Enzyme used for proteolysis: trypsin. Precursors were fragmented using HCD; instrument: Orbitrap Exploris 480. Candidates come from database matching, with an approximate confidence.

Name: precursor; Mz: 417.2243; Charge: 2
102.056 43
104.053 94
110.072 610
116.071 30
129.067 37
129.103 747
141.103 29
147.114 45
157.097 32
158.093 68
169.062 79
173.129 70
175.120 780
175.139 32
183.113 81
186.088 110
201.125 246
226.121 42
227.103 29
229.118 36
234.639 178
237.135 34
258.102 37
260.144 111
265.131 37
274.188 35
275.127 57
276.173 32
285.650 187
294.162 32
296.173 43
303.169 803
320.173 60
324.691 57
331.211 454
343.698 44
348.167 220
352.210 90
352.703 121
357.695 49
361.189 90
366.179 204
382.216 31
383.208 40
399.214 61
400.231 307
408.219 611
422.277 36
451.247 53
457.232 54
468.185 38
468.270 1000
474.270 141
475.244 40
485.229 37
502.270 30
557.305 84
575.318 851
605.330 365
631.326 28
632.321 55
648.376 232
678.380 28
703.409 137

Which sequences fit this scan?
* EVHHGVR (99%)

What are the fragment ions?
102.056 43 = a1
104.053 94 = n/a
110.072 610 = immonium H
116.071 30 = n/a
129.067 37 = n/a
129.103 747 = int GV-CO
141.103 29 = n/a
147.114 45 = n/a
157.097 32 = int GV
158.093 68 = y1-NH3
169.062 79 = n/a
173.129 70 = n/a
175.120 780 = y1
175.139 32 = n/a
183.113 81 = n/a
186.088 110 = n/a
201.125 246 = a2
226.121 42 = n/a
227.103 29 = n/a
229.118 36 = b2
234.639 178 = y4++
237.135 34 = int VH
258.102 37 = n/a
260.144 111 = n/a
265.131 37 = n/a
274.188 35 = y2
275.127 57 = int HH
276.173 32 = n/a
285.650 187 = n/a
294.162 32 = n/a
296.173 43 = n/a
303.169 803 = y5++
320.173 60 = n/a
324.691 57 = n/a
331.211 454 = y3
343.698 44 = n/a
348.167 220 = b3-H2O
352.210 90 = n/a
352.703 121 = y6++
357.695 49 = n/a
361.189 90 = n/a
366.179 204 = b3
382.216 31 = n/a
383.208 40 = n/a
399.214 61 = n/a
400.231 307 = n/a
408.219 611 = prec-H2O++
422.277 36 = n/a
451.247 53 = y4-NH3
457.232 54 = n/a
468.185 38 = n/a
468.270 1000 = y4
474.270 141 = n/a
475.244 40 = n/a
485.229 37 = b4-H2O
502.270 30 = n/a
557.305 84 = n/a
575.318 851 = n/a
605.330 365 = y5
631.326 28 = n/a
632.321 55 = n/a
648.376 232 = n/a
678.380 28 = n/a
703.409 137 = n/a

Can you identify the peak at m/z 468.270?
m/z 468.270 corresponds to y4, i.e. the last 4 residues (HGVR), charge 1+.